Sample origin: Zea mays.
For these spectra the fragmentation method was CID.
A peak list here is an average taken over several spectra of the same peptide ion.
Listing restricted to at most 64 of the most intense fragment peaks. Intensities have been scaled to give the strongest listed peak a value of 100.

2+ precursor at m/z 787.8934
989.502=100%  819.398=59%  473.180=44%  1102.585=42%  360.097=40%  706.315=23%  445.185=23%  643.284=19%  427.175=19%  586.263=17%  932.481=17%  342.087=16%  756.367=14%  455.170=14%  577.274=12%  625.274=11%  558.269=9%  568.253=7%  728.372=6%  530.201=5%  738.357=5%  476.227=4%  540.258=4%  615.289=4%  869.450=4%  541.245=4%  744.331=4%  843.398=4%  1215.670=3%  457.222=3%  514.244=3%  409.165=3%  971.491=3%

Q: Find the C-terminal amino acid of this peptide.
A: K (lysine).

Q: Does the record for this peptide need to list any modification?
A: No, there is none to report.

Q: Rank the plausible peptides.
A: {"EDDIIGILETDDVK": "99%"}

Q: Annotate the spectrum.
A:
- 342.087: b3-H2O
- 360.097: b3
- 445.185: a4
- 455.170: b4-H2O
- 457.222: int. DDII
- 473.180: b4
- 476.227: y4
- 558.269: a5
- 568.253: b5-H2O
- 577.274: y5
- 586.263: b5
- 615.289: a6
- 625.274: b6-H2O
- 643.284: b6
- 706.315: y6
- 728.372: a7
- 738.357: b7-H2O
- 756.367: b7
- 819.398: y7
- 869.450: b8
- 932.481: y8
- 971.491: y9-H2O
- 989.502: y9
- 1102.585: y10
- 1215.670: y11

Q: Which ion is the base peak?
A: Identity of m/z 989.502: y9 - the last 9 residues (GILETDDVK), charge 1+.